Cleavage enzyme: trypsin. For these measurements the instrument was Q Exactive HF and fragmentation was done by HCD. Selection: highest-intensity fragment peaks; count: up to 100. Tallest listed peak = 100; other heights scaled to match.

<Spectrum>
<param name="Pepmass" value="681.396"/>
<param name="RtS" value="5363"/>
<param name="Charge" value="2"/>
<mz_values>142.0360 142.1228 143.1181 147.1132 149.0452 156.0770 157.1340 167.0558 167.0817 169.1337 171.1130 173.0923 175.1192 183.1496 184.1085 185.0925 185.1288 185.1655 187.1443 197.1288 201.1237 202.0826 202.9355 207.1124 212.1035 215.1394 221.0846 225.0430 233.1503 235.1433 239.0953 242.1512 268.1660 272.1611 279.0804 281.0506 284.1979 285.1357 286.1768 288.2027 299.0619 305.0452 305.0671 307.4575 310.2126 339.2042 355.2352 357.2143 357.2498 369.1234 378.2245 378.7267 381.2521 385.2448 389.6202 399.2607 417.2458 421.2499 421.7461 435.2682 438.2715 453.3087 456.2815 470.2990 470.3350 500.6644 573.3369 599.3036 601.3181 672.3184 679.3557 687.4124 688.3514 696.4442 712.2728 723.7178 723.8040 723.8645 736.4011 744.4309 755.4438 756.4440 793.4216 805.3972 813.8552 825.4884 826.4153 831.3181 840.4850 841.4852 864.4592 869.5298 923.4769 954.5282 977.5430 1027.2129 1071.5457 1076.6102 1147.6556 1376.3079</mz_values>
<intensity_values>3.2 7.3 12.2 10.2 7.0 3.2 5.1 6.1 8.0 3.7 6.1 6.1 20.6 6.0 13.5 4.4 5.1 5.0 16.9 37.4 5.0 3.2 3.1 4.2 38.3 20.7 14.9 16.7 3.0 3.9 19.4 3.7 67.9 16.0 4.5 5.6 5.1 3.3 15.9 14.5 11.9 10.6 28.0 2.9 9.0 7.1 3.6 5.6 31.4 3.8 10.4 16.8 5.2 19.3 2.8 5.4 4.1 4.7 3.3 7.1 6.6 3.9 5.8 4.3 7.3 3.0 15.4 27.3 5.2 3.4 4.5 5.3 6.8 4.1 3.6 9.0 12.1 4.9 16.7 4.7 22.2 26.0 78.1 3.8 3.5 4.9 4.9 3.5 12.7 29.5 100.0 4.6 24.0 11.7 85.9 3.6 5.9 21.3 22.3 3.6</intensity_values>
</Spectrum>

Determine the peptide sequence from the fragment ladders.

The neutral mass of the precursor (m/z 681.396, 2+) is 1360.777 Da.

y-ion series, C-terminus onward, starting at 19.018 (water plus a proton):
y1 175.1192: +156.1014 = R
y2 288.2027: +113.0835 = L/I
y3 417.2458: +129.0431 = E
y? 573.3369: +156.0911 = a gap that could be R, or G + V
y? 736.4011: +163.0642 = Y
y? 793.4216: +57.0205 = G
y? 864.4592: +71.0376 = A
y? 977.5430: +113.0838 = L/I
y? 1076.6102: +99.0672 = V
y? 1147.6556: +71.0454 = A
How far from the last y ion to MH+? 214.13 = a gap that could be L/I + T

b series, N-terminal end first, starting from the mass of a proton (1.007):
b2 215.1394: +214.1321 = a gap that could be L/I + T
b3 286.1768: +71.0374 = A
b4 385.2448: +99.0680 = V

Putting the steps together: [214.1321 Da]AVLAGY[156.0911 Da]ELR. This is not a full sequence. L stands for leucine or isoleucine, which have the same mass.

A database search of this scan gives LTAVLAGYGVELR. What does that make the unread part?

The gap of 214.1321 is LT, calculated 214.132.
The gap of 156.0911 is GV, calculated 156.090.
Its calculated mass is 1360.771 Da, and the precursor gives 1360.777.

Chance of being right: 99%
What each peak is:
  143.1181 int(AV-CO)
  157.1340 int(LA-CO)
  171.1130 int(AV)
  173.0923 int(TA)
  175.1192 y1
  185.1288 int(LA)
  187.1443 a2
  197.1288 b2-H2O
  215.1394 b2
  242.1512 int(LAG)
  268.1660 b3-H2O
  272.1611 int(TAV)
  284.1979 int(AVL)
  286.1768 b3
  288.2027 y2
  355.2352 int(AVLA)
  357.2498 a4
  385.2448 b4
  417.2458 y3
  573.3369 y5
  736.4011 y6
  793.4216 y7
  864.4592 y8
  977.5430 y9
  1076.6102 y10
  1147.6556 y11